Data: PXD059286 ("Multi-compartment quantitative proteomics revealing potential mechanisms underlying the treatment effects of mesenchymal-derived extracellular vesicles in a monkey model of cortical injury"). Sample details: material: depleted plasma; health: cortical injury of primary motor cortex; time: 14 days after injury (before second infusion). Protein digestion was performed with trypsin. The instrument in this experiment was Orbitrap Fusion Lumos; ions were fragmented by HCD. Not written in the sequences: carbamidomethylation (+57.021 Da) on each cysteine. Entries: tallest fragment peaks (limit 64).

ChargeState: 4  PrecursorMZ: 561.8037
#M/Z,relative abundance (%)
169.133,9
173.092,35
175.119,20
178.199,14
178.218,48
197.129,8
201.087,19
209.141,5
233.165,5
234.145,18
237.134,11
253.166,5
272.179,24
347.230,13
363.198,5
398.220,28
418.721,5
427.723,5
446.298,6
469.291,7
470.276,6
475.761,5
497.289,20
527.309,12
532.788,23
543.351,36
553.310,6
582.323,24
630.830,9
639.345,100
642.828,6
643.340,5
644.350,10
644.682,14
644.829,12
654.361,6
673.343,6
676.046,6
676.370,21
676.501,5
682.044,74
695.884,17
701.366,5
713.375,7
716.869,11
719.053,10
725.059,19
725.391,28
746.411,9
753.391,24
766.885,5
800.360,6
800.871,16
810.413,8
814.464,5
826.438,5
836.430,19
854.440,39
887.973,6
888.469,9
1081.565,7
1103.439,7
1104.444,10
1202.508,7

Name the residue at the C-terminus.
Arginine, written R.

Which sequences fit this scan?
AELRPGETLNVNFLLRMDR
Certainty: 0.99

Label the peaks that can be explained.
173.09 a2, 175.12 y1, 201.09 b2, 418.72 b8-H2O^2, 427.72 b8^2, 470.28 b4, 532.79 y8^2, 582.32 y9^2, 630.83 y10-NH3^2, 639.35 y10^2, 644.35 y16^3, 644.68 y16^3 isotope, 673.34 y5-NH3, 682.04 y17^3, 695.88 y11^2, 725.06 y18^3, 725.39 a7, 746.41 y12^2, 753.39 b7, 836.43 b8-H2O, 854.44 b8, 887.97 y15^2, 888.47 y15^2 isotope, 1081.57 b10
Looks chimeric with: FLHVPDTFEGHFDGVPVISK/4 at m/z 561.04, with 234.15 y2, 347.23 y3, 398.22 b3, 446.30 y4, 497.29 b4, 543.35 y5, 810.41 b7, 814.46 y8